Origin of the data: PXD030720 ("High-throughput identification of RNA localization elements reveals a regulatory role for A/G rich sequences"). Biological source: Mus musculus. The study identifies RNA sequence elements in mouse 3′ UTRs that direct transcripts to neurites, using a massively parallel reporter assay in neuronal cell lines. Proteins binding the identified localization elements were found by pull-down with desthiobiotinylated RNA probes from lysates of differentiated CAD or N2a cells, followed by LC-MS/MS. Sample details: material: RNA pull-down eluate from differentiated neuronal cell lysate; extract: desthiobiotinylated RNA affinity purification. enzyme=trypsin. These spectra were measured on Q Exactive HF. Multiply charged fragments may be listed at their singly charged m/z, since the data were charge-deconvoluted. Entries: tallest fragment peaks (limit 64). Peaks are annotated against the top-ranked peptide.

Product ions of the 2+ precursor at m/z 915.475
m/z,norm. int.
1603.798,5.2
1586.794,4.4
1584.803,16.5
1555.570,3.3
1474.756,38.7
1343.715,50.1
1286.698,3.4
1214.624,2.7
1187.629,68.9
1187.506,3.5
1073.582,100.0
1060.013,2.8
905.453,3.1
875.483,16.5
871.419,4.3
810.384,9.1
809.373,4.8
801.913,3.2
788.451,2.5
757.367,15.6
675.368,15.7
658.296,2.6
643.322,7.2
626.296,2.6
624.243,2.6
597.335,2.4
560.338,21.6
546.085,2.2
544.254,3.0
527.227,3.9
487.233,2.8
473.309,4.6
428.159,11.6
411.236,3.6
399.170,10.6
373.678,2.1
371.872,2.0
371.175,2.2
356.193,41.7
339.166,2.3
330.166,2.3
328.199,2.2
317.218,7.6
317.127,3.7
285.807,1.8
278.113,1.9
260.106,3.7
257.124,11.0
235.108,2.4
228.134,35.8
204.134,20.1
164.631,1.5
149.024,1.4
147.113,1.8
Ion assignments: 147.113 = y1; 204.134 = y2; 228.134 = b2; 257.124 = QQ internal; 260.106 = QM internal; 317.127 = QMG internal; 317.218 = y3; 328.199 = a3; 339.166 = b3-NH3; 356.193 = b3; 473.309 = y5; 487.233 = b4; 527.227 = b5-NH3; 544.254 = b5; 560.338 = y6; 626.296 = b6-NH3; 643.322 = b6; 675.368 = y7; 757.367 = b7; 788.451 = y8; 801.913 = y16++; 875.483 = y9; 1073.582 = y11; 1187.629 = y12; 1286.698 = y13; 1343.715 = y14; 1474.756 = y15; 1584.803 = y16-H2O
Best candidate: VQQMGVNPTSIDSGVIGK
Match confidence: 99%
Modifications: none
Monoisotopic mass: 1828.9353 Da
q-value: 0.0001
From protein: Aprataxin (Aptx, Q7TQC5)
Position in protein: 64-81
Taxon: Mus musculus
Measured neutral mass: 1828.935 Da